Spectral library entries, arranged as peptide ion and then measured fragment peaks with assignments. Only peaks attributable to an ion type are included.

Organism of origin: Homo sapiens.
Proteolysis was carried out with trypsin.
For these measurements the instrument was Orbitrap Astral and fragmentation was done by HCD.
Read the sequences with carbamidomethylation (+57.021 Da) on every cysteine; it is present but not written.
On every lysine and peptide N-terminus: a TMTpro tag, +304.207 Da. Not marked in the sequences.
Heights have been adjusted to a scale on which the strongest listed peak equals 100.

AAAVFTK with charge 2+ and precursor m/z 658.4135
305.214:100.0 (tag ion)
348.256:31.1 (a1)
376.251:77.4 (b1)
447.286:61.4 (b2)
451.320:68.6 (y1)
518.322:76.8 (b3)
552.365:53.3 (y2)
617.391:72.8 (b4)
699.434:92.6 (y3)
764.468:58.1 (b5)
Estimated confidence: secure

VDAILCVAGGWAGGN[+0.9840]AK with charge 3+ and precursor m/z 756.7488
159.091:71.1 (imm(W))
244.107:22.7 (internal GW)
274.121:7.8 (internal LC)
305.216:10.3 (tag ion)
404.283:9.8 (b1)
451.319:66.0 (y1)
519.310:32.3 (b2)
522.355:44.5 (y2)
590.346:52.8 (b3)
637.387:14.6 (y3)
694.407:15.8 (y4)
703.430:79.8 (b4)
750.741:8.4 (precursor-H2O³⁺)
751.427:100.0 (y5)
816.513:80.0 (b5)
822.463:44.7 (y6)
976.546:21.6 (b6)
1075.614:9.6 (b7)
1146.655:12.0 (b8)
1203.671:7.9 (b9)
Estimated confidence: secure

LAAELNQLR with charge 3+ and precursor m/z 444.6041
158.092:6.9 (y1-NH3)
175.118:32.4 (y1)
243.109:8.6 (internal NQ)
288.203:18.3 (y2)
305.213:13.9 (tag ion)
390.304:16.0 (a1)
399.235:12.0 (y3-NH3)
416.261:8.3 (y3)
418.298:48.7 (b1)
489.333:100.0 (b2)
513.277:12.7 (y4-NH3)
530.304:90.7 (y4)
560.371:65.8 (b3)
643.388:61.5 (y5)
689.414:72.0 (b4)
754.417:11.0 (y6-H2O)
772.429:11.1 (y6)
843.472:6.1 (y7)
Estimated confidence: secure